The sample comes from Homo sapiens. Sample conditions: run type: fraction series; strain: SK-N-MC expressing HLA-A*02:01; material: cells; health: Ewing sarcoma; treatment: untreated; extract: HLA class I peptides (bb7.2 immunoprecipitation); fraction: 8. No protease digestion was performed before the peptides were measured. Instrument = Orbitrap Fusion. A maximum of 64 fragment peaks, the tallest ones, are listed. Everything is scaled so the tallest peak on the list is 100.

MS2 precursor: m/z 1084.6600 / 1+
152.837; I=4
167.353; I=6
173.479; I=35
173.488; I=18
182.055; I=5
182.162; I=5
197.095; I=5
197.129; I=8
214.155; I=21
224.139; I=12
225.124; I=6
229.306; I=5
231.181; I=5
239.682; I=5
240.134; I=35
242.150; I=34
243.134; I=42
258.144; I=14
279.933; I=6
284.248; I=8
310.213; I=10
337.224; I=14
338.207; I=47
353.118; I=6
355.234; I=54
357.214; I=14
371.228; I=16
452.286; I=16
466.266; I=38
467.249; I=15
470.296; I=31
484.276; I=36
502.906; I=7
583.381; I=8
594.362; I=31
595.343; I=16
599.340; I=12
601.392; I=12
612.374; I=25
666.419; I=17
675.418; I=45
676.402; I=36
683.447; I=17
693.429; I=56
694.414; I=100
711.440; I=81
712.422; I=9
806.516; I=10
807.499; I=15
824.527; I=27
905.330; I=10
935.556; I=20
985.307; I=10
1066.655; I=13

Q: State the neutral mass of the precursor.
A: 1083.653 Da = 1 × (m/z − 1.00728).

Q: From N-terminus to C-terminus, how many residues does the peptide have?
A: Length: 9 residues.

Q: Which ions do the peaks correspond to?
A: 694.414 = b6-17, 711.440 = b6, 693.429 = b6-18, 355.234 = b3, 243.134 = y2-18, 466.266 = b4-18, 484.276 = b4, 240.134 = int. EK-18, 242.150 = b2, 594.362 = b5-18, 470.296 = int. LEKV, 824.527 = b7, 612.374 = b5, 214.155 = a2, 935.556 = b8-18, 683.447 = a6, 595.343 = b5-17, 371.228 = int. LEK, 467.249 = b4-17, 807.499 = b7-17, 258.144 = int. EK, 357.214 = int. EKV, 1066.655 = precursor-18, 601.392 = y5, 806.516 = b7-18, 712.422 = y6-18, 583.381 = y5-18

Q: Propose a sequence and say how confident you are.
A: QLLEKVIEL
Match probability: 99%

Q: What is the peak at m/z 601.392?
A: The signal at m/z 601.392 corresponds to y5, namely the last 5 residues (KVIEL), charge 1+.

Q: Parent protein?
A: Ethylmalonyl-CoA decarboxylase (ECHDC1, Q9NTX5), residues 85 to 93.